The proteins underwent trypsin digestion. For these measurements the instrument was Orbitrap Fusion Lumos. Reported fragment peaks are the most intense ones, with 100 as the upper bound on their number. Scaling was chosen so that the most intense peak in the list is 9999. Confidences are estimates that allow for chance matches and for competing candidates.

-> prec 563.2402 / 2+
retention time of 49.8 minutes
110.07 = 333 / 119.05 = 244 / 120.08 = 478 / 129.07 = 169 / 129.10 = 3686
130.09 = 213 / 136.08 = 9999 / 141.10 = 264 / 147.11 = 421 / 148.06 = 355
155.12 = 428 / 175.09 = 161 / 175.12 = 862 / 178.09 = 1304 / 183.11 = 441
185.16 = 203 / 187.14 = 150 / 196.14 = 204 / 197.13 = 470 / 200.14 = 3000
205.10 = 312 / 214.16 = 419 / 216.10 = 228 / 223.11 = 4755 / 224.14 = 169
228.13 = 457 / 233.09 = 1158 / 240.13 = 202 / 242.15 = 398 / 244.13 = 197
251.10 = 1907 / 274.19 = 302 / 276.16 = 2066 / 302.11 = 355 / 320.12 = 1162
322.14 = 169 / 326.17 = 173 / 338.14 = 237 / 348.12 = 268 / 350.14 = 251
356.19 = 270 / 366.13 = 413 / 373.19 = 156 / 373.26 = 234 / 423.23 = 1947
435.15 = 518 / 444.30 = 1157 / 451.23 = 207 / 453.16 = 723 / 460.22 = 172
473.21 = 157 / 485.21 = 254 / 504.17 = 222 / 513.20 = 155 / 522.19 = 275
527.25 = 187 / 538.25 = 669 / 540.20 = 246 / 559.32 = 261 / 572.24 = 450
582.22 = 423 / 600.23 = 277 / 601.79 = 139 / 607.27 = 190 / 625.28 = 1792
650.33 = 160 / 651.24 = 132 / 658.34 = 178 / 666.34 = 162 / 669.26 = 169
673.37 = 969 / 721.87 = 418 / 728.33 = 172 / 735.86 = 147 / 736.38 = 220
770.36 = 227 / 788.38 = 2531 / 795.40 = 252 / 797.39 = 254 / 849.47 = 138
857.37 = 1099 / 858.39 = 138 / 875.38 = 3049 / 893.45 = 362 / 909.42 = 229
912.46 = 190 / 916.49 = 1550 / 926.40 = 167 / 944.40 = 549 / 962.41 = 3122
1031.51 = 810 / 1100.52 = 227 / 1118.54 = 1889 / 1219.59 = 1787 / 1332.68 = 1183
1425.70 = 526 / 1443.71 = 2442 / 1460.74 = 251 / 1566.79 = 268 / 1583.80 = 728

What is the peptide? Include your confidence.
* YSSYSDFKE (prob. 99%)

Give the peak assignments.
120.08 F immonium, 136.08 Y immonium, 148.06 y1, 223.11 a2, 233.09 b2-H2O, 251.10 b2, 320.12 b3-H2O, 338.14 b3, 348.12 int YSD-H2O, 350.14 int SDF, 366.13 int YSD, 423.23 y3, 453.16 int SYSD, 513.20 int YSDF, 538.25 y4, 607.27 y5-H2O, 625.28 y5, 857.37 y7-H2O, 875.38 y7, 944.40 y8-H2O, 962.41 y8

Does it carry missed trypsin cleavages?
Yes; the enzyme missed 1, after K8.

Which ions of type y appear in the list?
y1, y3, y4, y5, y7 and y8.

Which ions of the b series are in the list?
b2 and b3.

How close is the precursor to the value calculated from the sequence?
Calc. m/z 563.2404, error -0.3 ppm.